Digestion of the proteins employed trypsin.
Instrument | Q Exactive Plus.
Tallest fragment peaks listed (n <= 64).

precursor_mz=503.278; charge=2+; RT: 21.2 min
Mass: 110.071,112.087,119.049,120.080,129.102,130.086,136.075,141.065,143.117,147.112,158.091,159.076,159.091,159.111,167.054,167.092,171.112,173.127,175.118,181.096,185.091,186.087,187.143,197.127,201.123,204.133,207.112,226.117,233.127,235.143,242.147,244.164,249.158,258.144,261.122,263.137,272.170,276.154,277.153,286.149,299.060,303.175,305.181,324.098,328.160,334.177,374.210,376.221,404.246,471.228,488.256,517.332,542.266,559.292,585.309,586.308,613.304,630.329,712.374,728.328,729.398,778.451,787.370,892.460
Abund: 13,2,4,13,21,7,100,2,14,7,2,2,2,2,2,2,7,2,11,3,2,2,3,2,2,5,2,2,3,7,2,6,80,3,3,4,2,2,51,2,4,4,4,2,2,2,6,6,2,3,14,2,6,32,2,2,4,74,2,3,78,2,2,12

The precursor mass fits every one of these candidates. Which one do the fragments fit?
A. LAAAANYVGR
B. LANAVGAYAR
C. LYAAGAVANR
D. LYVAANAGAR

The answer is D, LYVAANAGAR. b and y ions matched in the spectrum: 2 for A, 2 for B, 4 for C and 10 for D.

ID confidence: very high
Assigned peaks: {"136.08": "imm(Y)", "249.16": "a2", "729.40": "y8", "630.33": "y7", "277.15": "b2", "559.29": "y6", "143.12": "internal VA-CO", "488.26": "y5", "892.46": "y9", "175.12": "y1", "171.11": "internal VA", "235.14": "internal YV-CO", "542.27": "y6-NH3", "376.22": "b3", "374.21": "y4", "613.30": "y7-NH3", "303.18": "y3", "263.14": "internal YV", "471.23": "y5-NH3", "158.09": "y1-NH3", "286.15": "y3-NH3", "712.37": "y8-NH3", "242.15": "internal VAA", "186.09": "internal AN", "334.18": "internal YVA", "112.09": "imm(R-NH3)", "328.16": "internal AANA"}
Likely interfering peptide: RPSSNADPYIVTGK, charge 3, m/z 502.26; its peaks: y1 147.11, y2 204.13, y3 305.18, y4 404.25, y5 517.33, b7 728.33